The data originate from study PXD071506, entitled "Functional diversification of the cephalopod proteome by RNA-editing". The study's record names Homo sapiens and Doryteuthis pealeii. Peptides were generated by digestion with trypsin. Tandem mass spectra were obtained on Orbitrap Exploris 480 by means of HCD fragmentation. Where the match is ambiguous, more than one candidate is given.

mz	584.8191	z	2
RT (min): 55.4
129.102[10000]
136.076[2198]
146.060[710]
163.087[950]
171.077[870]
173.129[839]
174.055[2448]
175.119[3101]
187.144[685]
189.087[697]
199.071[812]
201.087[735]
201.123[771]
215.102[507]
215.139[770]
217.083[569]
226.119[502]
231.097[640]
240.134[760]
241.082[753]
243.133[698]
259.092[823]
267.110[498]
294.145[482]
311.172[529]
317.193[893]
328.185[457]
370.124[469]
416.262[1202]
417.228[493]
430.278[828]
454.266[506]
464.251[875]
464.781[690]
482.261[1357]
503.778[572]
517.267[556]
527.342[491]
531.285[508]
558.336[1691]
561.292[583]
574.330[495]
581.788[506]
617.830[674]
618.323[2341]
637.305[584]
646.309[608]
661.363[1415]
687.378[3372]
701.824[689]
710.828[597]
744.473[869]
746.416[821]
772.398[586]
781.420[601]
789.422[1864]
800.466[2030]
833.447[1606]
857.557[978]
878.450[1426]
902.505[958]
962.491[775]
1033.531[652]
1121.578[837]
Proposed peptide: (pyro)-QEKLEQLAAR (prob. 99%)
PTMs: cyclisation to pyroglutamate on the N-terminus; Mass error: -1.0 ppm; Explained intensity: 23%; Bond coverage: 7 of 9; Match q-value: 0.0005; From protein: Spectrin beta chain, non-erythrocytic 2 (SPTBN2, O15020); Protein positions: 420-429; Order not fixed by the main ion series: Q1-E2
Fragment matches:
mz,ion
175.12,y(1)
317.19,y(3)
430.28,y(4)
558.34,y(5)
687.38,y(6)
800.47,y(7)
464.78,y(8)^2
241.08,b(2)
482.26,b(4)
464.25,b(4)-H2O
454.27,a(4)
Likely co-fragmented peptide: ESLEEEAESKSDLQR (3+, m/z 583.94): b(2) 217.08, y(3) 416.26, y(4) 531.29, y(5) 618.32, y(6) 746.42, y(7) 833.45, y(8) 962.49, y(9) 1033.53